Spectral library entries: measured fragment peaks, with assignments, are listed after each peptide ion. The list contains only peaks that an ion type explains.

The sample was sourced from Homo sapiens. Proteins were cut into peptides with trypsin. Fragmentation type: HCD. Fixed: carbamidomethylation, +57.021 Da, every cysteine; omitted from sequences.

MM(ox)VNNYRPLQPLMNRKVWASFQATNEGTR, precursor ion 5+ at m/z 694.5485
120.081	258	Imm-F
136.076	29	Imm-Y
159.091	176	Imm-W
175.119	71	y1
207.113	112	internal SF-CO
215.085	101	b2-CH4SO
216.098	28	internal TN
230.129	30	internal WA-CO
235.108	26	internal SF
258.123	27	internal WA
276.135	39	internal FQ
279.084	331	b2
333.189	322	y3
339.164	80	y6(2+)
378.152	102	b3
429.707	76	y8-H2O(2+)
444.223	27	y4-H2O
462.229	191	y4
559.247	33	y5-NH3
568.277	33	b9(2+)
576.273	435	y5
632.307	210	b10(2+)
660.295	28	y6-NH3
677.322	734	y6
730.355	121	y7-H2O
731.339	90	y7-NH3
737.370	57	b12(2+)
748.358	999	y7
763.406	36	b18(3+)
816.421	60	y21(3+)
858.416	67	y8-H2O
859.389	175	y8-NH3
876.422	294	y8
931.487	27	b23(3+)
1023.488	76	y9
1031.187	33	y26(3+)
1110.523	65	y10
1158.608	36	y20-H2O(2+)
1263.594	34	b10
Probability: 90%
Not ruled out: M(ox)MVNNYRPLQPLMNRKVWASFQATNEGTR [10%]